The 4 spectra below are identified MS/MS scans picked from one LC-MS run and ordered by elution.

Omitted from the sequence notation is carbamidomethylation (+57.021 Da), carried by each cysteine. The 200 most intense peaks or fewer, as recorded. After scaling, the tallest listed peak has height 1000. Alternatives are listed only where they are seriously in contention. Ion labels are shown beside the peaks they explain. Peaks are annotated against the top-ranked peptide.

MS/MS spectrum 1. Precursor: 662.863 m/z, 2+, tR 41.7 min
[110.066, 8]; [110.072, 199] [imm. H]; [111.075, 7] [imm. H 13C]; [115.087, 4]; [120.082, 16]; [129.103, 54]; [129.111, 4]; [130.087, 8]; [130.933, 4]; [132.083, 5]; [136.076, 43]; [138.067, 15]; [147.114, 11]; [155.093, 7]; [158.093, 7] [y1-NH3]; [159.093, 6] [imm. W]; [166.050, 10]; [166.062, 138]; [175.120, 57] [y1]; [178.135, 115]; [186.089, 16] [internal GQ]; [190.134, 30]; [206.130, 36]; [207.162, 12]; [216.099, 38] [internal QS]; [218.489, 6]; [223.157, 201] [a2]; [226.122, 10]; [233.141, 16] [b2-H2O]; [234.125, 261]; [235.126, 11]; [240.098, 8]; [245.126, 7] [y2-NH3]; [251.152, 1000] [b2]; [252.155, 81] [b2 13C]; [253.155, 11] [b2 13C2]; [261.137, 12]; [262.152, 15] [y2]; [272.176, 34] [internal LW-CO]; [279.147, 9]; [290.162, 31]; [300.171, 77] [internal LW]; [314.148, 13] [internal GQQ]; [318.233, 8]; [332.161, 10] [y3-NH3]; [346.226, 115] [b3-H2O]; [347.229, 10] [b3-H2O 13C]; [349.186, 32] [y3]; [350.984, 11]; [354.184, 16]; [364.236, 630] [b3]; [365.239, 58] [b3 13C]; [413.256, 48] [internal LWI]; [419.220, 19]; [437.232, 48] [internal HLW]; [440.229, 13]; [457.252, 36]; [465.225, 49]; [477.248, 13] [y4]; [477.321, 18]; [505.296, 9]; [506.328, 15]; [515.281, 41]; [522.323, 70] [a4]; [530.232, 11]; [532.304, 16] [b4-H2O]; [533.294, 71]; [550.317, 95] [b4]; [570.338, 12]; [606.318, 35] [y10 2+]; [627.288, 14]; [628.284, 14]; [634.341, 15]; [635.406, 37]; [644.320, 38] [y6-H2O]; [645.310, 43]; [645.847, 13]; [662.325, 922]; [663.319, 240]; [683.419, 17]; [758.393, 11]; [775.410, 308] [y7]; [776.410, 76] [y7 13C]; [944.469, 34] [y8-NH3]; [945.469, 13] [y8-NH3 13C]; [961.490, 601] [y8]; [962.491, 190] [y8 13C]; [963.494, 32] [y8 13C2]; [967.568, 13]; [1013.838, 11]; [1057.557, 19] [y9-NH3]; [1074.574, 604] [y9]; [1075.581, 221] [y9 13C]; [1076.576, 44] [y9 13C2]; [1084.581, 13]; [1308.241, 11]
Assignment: LHLWIGQQSSR (99%)
Molecular formula: C59H93N19O16
Bond coverage: 8 of 10
Organism: Homo sapiens
Neutral mass: 1323.711 Da

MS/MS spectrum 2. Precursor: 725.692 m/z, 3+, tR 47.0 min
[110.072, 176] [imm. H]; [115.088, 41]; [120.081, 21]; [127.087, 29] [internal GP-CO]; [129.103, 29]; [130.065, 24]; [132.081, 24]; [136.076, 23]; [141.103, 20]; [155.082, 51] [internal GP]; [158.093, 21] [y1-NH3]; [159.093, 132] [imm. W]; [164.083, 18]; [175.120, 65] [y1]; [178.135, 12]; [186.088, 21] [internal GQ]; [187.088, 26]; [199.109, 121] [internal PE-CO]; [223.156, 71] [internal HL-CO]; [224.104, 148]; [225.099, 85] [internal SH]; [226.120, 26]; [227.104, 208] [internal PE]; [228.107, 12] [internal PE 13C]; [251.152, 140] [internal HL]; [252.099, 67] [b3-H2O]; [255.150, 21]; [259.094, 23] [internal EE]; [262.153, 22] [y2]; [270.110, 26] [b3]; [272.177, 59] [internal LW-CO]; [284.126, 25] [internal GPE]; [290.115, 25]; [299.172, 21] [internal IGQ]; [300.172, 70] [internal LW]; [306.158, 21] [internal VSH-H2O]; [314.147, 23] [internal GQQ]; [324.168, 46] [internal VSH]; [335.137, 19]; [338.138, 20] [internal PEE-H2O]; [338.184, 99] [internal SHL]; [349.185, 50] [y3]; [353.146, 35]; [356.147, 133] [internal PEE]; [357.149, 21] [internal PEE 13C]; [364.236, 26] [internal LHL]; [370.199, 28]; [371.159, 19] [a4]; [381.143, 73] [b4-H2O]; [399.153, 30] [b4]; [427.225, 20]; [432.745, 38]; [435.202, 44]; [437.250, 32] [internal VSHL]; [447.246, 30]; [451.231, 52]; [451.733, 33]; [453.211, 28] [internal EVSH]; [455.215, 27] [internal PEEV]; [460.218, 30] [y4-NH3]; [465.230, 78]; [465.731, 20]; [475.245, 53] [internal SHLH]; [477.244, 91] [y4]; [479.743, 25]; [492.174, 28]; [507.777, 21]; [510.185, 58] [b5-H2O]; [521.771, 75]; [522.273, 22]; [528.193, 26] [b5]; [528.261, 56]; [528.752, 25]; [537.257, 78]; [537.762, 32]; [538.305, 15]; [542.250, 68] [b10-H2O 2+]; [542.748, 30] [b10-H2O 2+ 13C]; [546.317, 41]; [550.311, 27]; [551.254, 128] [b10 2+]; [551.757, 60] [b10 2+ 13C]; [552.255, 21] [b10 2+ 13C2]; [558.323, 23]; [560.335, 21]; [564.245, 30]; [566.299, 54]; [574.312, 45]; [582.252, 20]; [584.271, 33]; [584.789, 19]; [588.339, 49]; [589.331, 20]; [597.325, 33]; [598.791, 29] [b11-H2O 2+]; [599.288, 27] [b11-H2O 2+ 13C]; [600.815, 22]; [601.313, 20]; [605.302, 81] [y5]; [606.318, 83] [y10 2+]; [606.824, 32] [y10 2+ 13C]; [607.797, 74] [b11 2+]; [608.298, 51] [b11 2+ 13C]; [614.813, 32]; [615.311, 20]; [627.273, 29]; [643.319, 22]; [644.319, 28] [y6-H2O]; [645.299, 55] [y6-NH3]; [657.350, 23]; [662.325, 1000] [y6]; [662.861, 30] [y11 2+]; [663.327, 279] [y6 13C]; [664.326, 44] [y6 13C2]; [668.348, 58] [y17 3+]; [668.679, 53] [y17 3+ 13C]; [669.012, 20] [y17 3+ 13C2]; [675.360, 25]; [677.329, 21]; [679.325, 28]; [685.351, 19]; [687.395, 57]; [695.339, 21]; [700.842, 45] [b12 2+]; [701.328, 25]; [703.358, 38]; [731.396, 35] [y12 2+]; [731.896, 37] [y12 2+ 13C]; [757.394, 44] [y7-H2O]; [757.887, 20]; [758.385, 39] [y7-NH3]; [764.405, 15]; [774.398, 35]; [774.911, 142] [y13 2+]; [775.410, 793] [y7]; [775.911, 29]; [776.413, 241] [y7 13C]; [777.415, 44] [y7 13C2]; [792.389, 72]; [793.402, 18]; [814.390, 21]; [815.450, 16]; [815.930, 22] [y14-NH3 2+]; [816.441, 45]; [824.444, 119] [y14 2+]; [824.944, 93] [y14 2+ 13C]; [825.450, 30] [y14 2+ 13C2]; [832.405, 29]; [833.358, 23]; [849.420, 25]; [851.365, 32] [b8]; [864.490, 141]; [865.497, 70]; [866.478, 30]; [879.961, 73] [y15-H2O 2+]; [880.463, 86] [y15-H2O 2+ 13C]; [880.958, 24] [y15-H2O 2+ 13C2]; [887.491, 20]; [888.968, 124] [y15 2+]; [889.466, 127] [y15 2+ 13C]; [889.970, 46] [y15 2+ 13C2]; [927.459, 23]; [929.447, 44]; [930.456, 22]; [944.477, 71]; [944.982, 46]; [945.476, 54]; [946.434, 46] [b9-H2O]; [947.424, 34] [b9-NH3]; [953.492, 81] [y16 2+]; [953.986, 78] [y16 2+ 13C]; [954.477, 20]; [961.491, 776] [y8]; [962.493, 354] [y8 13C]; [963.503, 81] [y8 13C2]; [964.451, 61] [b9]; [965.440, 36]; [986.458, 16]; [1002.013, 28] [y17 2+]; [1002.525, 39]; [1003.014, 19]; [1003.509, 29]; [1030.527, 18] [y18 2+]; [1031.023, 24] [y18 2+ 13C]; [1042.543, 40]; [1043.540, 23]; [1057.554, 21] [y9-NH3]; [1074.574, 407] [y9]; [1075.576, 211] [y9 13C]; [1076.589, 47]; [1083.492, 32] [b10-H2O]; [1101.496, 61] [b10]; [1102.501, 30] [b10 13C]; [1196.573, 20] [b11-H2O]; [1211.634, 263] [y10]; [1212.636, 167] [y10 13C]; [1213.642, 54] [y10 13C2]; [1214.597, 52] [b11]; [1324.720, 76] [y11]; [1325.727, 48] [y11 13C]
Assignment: N(deam)GPEEVSHLHLWIGQQSSR (99%)
Molecular formula: C94H143N29O31
Bond coverage: 18 of 18
Organism: Homo sapiens
Neutral mass: 2174.054 Da

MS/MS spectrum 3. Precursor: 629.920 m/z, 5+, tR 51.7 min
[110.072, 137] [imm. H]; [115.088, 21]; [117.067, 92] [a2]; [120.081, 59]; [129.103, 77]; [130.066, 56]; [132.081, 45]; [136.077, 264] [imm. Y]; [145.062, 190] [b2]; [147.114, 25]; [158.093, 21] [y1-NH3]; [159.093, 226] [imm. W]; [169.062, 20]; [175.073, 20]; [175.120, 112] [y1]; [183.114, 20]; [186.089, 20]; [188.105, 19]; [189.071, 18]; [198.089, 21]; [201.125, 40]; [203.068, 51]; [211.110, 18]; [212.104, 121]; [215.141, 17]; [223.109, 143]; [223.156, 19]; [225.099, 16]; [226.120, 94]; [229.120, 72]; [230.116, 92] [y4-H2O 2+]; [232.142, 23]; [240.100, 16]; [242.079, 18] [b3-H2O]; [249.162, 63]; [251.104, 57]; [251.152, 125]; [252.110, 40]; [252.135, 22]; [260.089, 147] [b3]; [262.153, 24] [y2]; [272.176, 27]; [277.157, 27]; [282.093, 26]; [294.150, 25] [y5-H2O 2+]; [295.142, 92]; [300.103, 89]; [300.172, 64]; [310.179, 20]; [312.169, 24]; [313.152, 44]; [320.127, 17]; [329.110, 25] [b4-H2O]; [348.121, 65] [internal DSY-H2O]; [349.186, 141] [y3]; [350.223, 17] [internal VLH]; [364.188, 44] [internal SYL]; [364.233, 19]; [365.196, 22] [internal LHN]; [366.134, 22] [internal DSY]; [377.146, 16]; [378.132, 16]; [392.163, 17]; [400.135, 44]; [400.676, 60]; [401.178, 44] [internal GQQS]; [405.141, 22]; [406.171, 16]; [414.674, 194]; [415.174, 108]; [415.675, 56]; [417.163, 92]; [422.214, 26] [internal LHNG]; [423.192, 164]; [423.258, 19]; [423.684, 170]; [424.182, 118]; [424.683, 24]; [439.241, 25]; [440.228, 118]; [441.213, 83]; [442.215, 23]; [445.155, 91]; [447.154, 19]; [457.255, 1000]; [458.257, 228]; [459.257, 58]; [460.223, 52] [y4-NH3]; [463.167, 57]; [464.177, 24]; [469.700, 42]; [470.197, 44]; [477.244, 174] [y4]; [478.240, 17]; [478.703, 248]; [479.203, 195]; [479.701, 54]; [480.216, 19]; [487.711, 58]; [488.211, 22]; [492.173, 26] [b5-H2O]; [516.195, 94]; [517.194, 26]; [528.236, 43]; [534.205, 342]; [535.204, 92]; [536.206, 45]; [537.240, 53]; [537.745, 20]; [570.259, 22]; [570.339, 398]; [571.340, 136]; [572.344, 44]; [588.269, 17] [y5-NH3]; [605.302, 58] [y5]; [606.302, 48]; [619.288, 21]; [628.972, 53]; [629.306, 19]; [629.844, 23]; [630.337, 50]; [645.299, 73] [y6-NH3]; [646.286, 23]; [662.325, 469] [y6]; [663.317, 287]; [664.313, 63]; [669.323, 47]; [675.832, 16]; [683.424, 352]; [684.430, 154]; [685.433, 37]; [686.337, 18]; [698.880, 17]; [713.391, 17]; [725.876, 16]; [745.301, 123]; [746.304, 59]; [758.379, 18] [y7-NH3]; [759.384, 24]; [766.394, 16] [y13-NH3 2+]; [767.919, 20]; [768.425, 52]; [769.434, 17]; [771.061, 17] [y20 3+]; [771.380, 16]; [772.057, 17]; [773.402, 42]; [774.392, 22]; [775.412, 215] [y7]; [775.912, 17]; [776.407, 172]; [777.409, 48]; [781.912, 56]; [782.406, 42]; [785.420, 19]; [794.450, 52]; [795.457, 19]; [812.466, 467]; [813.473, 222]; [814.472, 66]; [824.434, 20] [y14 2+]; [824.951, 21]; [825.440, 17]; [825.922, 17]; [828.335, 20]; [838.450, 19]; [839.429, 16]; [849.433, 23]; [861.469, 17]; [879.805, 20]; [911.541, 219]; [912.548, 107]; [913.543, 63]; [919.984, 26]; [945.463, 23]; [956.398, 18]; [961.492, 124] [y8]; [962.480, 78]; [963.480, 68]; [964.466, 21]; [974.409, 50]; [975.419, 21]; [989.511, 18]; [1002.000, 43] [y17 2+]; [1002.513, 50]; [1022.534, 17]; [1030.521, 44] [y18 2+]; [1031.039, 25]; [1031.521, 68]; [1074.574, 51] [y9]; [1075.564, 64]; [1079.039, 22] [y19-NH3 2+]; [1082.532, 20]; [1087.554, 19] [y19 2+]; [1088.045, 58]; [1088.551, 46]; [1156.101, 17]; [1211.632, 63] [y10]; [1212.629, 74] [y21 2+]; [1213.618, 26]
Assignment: SGDSYLVLHNGPEEVSHLHLWIGQQSSR (99%)
Molecular formula: C138H209N41O44
Bond coverage: 18 of 27
Organism: Homo sapiens
Neutral mass: 3144.564 Da

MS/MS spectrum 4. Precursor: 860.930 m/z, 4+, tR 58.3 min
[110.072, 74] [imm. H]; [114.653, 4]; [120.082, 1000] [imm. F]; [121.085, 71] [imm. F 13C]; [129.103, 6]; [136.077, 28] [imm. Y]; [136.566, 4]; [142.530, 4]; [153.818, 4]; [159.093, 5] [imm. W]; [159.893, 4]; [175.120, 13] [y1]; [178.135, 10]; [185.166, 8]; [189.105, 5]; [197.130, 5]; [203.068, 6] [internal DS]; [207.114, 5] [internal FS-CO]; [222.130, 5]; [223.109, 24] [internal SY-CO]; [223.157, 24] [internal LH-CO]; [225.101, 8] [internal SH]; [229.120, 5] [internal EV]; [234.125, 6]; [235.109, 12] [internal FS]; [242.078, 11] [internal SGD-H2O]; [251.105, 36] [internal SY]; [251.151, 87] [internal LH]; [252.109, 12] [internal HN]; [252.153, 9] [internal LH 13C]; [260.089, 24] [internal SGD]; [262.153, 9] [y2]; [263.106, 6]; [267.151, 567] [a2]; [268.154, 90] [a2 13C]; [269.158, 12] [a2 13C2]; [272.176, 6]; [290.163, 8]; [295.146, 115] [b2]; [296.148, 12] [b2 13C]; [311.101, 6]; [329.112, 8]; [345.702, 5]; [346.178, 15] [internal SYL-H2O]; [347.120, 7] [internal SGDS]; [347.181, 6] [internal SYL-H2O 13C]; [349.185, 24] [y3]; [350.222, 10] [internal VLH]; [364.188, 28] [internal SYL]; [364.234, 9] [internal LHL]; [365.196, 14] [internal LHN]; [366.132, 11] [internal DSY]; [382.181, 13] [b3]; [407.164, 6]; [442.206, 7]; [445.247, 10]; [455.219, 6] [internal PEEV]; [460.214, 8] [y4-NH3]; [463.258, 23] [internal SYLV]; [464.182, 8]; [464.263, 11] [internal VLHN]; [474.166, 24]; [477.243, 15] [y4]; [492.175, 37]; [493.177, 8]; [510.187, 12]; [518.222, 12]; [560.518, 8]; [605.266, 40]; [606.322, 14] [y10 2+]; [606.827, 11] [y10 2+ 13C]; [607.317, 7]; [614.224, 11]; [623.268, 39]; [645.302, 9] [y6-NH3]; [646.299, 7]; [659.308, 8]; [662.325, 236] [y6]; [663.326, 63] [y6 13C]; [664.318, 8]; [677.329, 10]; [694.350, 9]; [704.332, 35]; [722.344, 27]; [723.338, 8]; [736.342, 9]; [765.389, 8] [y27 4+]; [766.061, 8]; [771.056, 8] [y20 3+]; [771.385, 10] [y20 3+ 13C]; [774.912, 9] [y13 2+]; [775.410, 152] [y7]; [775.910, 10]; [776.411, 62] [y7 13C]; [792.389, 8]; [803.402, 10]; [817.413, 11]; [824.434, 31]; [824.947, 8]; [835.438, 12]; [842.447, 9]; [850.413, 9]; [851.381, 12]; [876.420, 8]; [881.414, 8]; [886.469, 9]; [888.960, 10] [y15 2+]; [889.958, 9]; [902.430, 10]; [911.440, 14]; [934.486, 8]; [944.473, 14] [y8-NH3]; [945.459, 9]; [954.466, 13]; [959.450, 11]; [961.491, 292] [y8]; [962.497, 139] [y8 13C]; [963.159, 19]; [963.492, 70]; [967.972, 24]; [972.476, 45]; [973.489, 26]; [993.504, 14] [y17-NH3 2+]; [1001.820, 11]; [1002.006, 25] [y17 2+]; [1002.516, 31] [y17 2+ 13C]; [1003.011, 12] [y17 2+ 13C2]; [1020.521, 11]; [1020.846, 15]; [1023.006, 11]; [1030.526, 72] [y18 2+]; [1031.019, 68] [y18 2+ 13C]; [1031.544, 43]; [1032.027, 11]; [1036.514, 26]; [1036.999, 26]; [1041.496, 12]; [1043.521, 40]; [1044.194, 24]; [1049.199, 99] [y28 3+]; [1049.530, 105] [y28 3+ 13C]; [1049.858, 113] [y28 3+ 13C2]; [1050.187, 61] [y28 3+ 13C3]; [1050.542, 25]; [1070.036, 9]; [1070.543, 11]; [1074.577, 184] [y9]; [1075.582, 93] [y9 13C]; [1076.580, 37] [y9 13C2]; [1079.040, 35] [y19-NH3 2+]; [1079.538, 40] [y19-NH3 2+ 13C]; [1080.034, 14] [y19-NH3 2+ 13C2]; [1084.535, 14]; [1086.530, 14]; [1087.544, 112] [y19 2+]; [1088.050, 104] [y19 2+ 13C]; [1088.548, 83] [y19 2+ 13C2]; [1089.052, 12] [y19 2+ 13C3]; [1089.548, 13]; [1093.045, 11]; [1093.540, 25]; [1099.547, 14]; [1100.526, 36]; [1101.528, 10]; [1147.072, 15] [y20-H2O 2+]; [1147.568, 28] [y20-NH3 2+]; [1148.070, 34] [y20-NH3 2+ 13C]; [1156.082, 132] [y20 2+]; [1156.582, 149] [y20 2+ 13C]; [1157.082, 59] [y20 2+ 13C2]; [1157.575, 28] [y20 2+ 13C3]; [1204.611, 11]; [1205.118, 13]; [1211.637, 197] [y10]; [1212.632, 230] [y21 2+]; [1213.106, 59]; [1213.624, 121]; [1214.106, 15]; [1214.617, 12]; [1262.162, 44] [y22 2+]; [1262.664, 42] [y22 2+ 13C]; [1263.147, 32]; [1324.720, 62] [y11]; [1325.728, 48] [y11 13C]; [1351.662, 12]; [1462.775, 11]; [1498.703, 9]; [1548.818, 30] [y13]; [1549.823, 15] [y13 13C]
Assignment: FFSGDSYLVLHNGPEEVSHLHLWIGQQSSR picked at isotope +1 (90%)
Molecular formula: C156H227N43O46
Bond coverage: 20 of 29
Organism: Homo sapiens
Neutral mass: 3439.691 Da (M+1 peak)

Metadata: The origin of the sample is Homo sapiens. The spectra were recorded with HCD fragmentation.